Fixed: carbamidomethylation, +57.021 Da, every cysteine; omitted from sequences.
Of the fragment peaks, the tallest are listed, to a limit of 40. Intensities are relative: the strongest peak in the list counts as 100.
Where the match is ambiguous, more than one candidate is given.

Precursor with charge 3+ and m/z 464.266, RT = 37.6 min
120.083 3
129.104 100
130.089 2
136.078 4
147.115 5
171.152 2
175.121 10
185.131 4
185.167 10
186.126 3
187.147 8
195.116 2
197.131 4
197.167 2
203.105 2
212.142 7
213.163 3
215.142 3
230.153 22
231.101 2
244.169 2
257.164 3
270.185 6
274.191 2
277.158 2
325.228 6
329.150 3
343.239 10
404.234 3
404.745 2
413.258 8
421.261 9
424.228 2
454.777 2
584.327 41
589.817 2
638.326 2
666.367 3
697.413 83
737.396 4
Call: IVVDNIVM[Oxidation]SEKK (0.90)
PTMs: oxidation on M8; Molecular formula: C60H107N15O20S; Matched intensity: 33%; Bonds covered: 4 of 11; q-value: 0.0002; Measured neutral mass: 1389.776 Da; Order taken from the database: I1-V2, V3-I6, M8-K11
Fragment matches:
* 147.115 = y1
* 638.326 = y5
* 737.396 = y6
* 589.817 = y10++
* 213.163 = b2
* 129.104 = y1-H2O
* 130.089 = y1-NH3
* 185.167 = a2
Probably co-isolated: TKLYFVR/2 at m/z 463.78, with y1 175.121, b2 230.153, y2 274.191, b3 343.239, y3 421.261, y4 584.327, y5 697.413

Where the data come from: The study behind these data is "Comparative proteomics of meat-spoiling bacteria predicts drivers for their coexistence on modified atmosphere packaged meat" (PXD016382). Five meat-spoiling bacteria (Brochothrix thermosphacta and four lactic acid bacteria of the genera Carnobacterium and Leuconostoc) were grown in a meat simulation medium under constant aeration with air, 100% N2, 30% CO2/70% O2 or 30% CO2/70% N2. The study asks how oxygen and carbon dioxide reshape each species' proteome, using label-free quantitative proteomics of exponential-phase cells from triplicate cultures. The proteins underwent trypsin digestion. Setup: Q Exactive HF-X, HCD.